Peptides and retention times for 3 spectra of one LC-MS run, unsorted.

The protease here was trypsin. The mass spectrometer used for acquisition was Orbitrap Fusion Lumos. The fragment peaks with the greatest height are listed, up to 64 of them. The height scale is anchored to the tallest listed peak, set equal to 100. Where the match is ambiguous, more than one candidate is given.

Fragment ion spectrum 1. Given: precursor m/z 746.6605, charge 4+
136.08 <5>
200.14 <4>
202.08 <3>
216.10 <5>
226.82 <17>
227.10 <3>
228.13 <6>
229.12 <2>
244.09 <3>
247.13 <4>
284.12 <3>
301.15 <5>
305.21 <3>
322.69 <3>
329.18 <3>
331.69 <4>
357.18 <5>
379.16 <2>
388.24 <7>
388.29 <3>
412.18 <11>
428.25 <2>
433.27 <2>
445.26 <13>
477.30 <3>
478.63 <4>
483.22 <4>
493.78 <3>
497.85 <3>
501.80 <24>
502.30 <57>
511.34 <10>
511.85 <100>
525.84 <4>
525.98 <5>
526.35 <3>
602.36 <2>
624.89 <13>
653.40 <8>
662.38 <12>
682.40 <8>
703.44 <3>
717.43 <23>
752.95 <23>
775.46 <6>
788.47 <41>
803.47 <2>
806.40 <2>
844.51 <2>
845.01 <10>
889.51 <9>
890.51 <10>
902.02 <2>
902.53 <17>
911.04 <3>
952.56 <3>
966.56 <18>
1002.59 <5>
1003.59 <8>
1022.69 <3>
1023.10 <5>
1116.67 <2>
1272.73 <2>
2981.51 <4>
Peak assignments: 247.13 y2 +LD | 477.30 b2 +(+304.21)-AT | 1022.69 b4 +LK(+304.21) | 511.85 b4++ | 624.89 b6++ +PE | 653.40 b7++ +G | 717.43 b8++ +Q | 752.95 b9++ +A | 788.47 b10++ +A | 845.01 b11++ +L | 902.53 b12++ +D | 966.56 b13++ +Q | 1023.10 b14++ +L | 229.12 y2-H2O | 200.14 int NL-CO | 202.08 int SN | 216.10 int SQ | 227.10 int PE | 228.13 int NL | 244.09 int DQ | 284.12 int PEG | 329.18 int SQL | 357.18 int LDQ | 379.16 int YSQ | 412.18 int PEGQ | 428.25 int LSNL | 483.22 int PEGQA | 136.08 Imm-Y | 305.21 cleaved tag
Interpretation: (+304.21)-ATLK(+304.21)PEGQAALDQLYSQLSNLD [confident]
Recorded at 89.0 min

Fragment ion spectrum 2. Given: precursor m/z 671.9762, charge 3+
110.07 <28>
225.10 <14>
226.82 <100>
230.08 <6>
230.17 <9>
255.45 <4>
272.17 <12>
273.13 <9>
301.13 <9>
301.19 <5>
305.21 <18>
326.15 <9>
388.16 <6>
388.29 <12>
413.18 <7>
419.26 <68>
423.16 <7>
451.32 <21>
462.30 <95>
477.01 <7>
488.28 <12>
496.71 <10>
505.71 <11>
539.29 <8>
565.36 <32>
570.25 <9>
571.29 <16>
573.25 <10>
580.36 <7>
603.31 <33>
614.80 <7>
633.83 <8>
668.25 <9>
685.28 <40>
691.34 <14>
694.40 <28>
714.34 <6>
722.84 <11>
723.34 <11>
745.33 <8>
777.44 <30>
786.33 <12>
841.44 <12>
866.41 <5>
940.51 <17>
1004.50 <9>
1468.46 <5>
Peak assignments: 451.32 y1 +K(+304.21) | 565.36 y2 +N | 694.40 y3 +E | 841.44 y4 +M(+15.99) | 1004.50 y5 +Y | 571.29 y6++ +H | 614.80 y7++ +S | 722.84 y9++ +DT | 419.26 b1 +(+304.21)-N | 570.25 b2 +C(+47.98) | 685.28 b3 +D | 786.33 b4 +T | 505.71 b6++ +SH | 777.44 y4-CH4SO | 940.51 y5-CH4SO | 539.29 y6-CH4SO++ | 668.25 b3-NH3 | 496.71 b6-H2O++ | 326.15 int TSH | 388.16 int SHY | 110.07 Imm-H | 305.21 cleaved tag | 723.34 y9++ M+1
Interpretation: (+304.21)-NC(+47.98)DTSHYM(+15.99)ENK(+304.21) [probable]
Recorded at 35.8 min

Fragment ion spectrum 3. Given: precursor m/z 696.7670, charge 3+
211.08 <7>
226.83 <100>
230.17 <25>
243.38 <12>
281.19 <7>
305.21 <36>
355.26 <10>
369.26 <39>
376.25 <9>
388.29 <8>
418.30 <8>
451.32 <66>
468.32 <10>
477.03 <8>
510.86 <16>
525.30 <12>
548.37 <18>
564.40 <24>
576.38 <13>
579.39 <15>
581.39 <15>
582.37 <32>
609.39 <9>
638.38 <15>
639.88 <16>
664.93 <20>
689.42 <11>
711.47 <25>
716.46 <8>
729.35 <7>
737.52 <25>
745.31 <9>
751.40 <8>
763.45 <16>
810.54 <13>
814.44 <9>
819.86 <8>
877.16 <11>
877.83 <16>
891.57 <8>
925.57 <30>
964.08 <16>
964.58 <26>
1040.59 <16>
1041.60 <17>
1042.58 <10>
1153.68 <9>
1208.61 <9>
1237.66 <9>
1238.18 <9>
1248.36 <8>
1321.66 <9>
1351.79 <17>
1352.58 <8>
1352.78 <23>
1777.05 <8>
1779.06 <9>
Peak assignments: 451.32 y1 +K(+304.21) | 564.40 y2 +L | 711.47 y3 +F | 810.54 y4 +V | 925.57 y5 +D | 1040.59 y6 +N(+0.98) | 1153.68 y7 +L | 1351.79 y9 +PT | 737.52 b1 +(+304.21)-K(+304.21) | 369.26 b1++ | 468.32 b3++ +PT | 582.37 b5++ +LN(+0.98) | 639.88 b6++ +D | 689.42 b7++ +V | 305.21 cleaved tag | 1041.60 y6 M+1 | 1352.78 y9 M+1
Interpretation: (+304.21)-K(+304.21)PTLN(+0.98)DVFLK(+304.21) [confident]
Recorded at 74.4 min